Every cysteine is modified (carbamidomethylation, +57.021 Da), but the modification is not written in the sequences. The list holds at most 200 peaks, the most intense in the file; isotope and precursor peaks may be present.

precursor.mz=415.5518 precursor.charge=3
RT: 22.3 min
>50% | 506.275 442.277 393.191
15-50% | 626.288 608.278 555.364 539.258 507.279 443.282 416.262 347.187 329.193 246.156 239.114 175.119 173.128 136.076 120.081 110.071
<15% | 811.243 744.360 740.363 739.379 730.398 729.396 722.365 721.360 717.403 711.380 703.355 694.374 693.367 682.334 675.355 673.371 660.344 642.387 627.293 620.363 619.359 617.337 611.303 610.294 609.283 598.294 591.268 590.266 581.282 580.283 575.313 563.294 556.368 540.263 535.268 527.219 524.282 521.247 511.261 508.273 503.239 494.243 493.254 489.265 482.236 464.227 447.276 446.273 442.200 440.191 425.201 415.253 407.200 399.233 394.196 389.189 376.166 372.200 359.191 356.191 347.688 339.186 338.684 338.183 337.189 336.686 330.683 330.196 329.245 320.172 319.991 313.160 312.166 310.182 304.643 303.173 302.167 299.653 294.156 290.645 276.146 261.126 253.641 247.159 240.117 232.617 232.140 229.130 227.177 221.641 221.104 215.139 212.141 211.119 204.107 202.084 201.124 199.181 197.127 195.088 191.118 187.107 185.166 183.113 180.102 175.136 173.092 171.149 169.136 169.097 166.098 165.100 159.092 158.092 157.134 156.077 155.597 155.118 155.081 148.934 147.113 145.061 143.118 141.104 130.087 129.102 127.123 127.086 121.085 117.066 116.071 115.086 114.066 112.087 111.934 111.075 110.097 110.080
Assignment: HTVSGGSLLM(ox)AR (confident, 99%)
Modified residues: oxidation on M10; Chemical formula: C51H89N17O17S; Precursor mass error: -0.6 ppm; Matched intensity: 66%; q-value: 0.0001; Protein: Roundabout homolog 4 (ROBO4, Q8WZ75); Position in protein: 185-196; Organism: Homo sapiens; Order not fixed by the main ion series: H1-T2, S4-G5
Peaks accounted for: imm H = 110.071; imm H isotope = 111.075; imm R-NH3 = 112.087; SG-CO internal = 117.066; SG internal = 145.061; y1-NH3 = 158.092; VS-H2O internal = 169.097; TV-CO internal = 173.128; y1 = 175.119; TV-H2O internal = 183.113; VS internal = 187.107; LL-CO internal = 199.181; TV internal = 201.124; SGG internal = 202.084; b4-H2O^2+ = 204.107; a2 = 211.119; b2-H2O = 221.104; y4-CH4SO^2+ = 221.641; LL internal = 227.177; y2-NH3 = 229.130; b5-H2O^2+ = 232.617; b2 = 239.114; b2 isotope = 240.117; y2 = 246.156; y2 isotope = 247.159; y4^2+ = 253.641; b6-H2O^2+ = 261.126; b7-H2O^2+ = 304.643; y5^2+ = 310.182; b3-H2O = 320.172; y3-CH4SO = 329.193; y3-CH4SO isotope = 330.196; b3 = 338.183; b3 isotope = 339.186; y3-NH3 = 376.166; y3 = 393.191; y3 isotope = 394.196; b4-H2O = 407.200; y4-CH4SO = 442.277; y4-CH4SO isotope = 443.282; b5-H2O = 464.227; b5 = 482.236; y4 = 506.275; y4 isotope = 507.279; a6 = 511.261; b6-H2O = 521.247; b6 = 539.258; b6 isotope = 540.263; y5-CH4SO = 555.364; y5-CH4SO isotope = 556.368; a7 = 598.294; b7-H2O = 608.278; b7-H2O isotope = 609.283; y5 = 619.359; y5 isotope = 620.363; b7 = 626.288; b7 isotope = 627.293; a8 = 711.380; b8-H2O = 721.360; b8-H2O isotope = 722.365; b8 = 739.379

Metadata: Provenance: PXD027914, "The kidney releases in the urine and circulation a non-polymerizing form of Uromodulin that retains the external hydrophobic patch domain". Organism: Homo sapiens. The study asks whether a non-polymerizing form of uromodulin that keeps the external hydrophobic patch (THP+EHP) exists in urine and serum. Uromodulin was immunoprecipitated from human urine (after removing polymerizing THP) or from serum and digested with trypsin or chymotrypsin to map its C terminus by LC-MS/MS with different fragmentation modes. The sample: material: urine; method: Orbitrap Exploris 480, FAIMS 3 compensation voltages, 180 min gradient. Protease used: trypsin. Dissociation method: HCD.